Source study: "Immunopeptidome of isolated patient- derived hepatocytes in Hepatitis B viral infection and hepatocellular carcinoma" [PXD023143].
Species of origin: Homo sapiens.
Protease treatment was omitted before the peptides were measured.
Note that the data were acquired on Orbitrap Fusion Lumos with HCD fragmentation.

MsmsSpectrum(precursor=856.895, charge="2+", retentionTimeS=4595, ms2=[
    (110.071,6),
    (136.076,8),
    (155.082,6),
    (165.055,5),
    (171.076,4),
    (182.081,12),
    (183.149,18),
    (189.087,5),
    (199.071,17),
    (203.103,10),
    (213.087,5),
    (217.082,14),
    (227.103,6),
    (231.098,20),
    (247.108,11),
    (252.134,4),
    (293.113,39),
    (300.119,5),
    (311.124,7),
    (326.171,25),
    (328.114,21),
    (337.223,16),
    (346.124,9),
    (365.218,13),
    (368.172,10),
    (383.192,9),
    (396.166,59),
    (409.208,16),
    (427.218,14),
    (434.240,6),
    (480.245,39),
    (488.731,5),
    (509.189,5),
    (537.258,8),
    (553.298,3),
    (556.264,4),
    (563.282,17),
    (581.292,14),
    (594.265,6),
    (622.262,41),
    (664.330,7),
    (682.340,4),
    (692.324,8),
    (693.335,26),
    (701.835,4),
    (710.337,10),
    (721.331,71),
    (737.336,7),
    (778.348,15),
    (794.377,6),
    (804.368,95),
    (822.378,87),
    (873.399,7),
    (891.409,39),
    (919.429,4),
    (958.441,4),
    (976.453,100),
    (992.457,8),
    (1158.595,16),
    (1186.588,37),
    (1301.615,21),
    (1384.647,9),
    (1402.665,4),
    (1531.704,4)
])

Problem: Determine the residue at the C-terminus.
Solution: Y (tyrosine).

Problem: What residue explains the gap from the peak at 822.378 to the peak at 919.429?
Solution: Gap: 97.051 | Match: proline (P) | Residue mass: 97.053

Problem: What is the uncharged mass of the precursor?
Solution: In daltons, 1711.775, from (m/z − 1.00728) × 2.

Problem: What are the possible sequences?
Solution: {"(-17.03)-QFHPEVTPGPIDTEY": "99%"}

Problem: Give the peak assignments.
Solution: 110.07 (H immonium), 136.08 (Y immonium), 155.08 (int PG), 182.08 (y1), 189.09 (int DT-28), 199.07 (int DT-18), 203.10 (int TE-28), 213.09 (int TE-18), 217.08 (int DT), 227.10 (int PE), 231.10 (int TE), 252.13 (int PGP), 293.11 (y2-18), 311.12 (y2), 326.17 (int PEV), 328.11 (int DTE-18), 346.12 (int DTE), 365.22 (int PGPI), 368.17 (a3), 383.19 (int GPID), 396.17 (b3), 427.22 (int PEVT), 480.25 (int PGPID), 488.73 (b9^2+), 509.19 (y4-18), 537.26 (b10^2+), 556.26 (int PIDTE), 581.29 (int PEVTPG), 594.27 (a5), 622.26 (b5), 693.34 (a6), 701.84 (b13^2+), 721.33 (b6), 737.34 (y6), 804.37 (b7-18), 822.38 (b7), 873.40 (y8-18), 891.41 (y8), 919.43 (b8), 958.44 (b9-18), 976.45 (b9), 992.46 (y9), 1158.60 (a11), 1186.59 (b11), 1301.62 (b12), 1384.65 (b13-18), 1402.67 (b13), 1531.70 (b14)

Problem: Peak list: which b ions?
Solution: b3, b5, b6, b7, b8, b9, b10, b11, b12, b13 and b14.

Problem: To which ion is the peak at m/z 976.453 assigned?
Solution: Peak at m/z 976.453, assigned b9: the first 9 residues (QFHPEVTPG), charge 1+.